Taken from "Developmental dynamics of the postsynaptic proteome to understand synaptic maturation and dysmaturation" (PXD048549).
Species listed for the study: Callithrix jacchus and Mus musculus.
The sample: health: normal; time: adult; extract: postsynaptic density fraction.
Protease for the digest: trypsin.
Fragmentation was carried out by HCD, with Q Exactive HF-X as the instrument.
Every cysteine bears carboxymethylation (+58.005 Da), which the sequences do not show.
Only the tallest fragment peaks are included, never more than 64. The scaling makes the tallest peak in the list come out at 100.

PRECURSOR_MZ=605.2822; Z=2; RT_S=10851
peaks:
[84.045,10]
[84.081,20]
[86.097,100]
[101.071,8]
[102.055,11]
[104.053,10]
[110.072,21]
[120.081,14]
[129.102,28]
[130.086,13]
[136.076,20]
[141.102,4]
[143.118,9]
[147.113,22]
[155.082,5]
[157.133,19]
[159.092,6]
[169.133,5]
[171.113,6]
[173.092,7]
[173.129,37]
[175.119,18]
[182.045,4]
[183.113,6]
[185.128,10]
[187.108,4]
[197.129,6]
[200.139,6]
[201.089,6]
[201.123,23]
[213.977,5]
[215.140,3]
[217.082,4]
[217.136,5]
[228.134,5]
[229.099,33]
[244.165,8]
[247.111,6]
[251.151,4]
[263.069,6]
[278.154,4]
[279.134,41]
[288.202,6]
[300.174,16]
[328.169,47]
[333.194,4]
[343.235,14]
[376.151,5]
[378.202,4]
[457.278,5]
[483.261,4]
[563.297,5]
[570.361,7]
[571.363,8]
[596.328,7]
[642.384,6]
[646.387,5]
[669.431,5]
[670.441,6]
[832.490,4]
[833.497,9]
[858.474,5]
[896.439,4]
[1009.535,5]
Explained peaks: 86.097 = imm(L/I), 173.129 = a2, 201.123 = b2, 175.119 = y1, 102.055 = imm(E), 84.045 = imm(E-H2O), 104.053 = imm(M), 183.113 = b2-H2O
Leading candidate: SIEALM(+15.99)EMNR (unlikely); SIEALMEM(+15.99)NR (unlikely)
Positional isomers that this scan does not fully resolve.
Further peaks fit a co-eluting peptide: LDM(+15.99)YVLNPVK, charge 2, m/z 604.32; its peaks: 147.113 = y1, 343.235 = y3, 376.151 = b3, 457.278 = y4, 570.361 = y5, 669.431 = y6, 832.490 = y7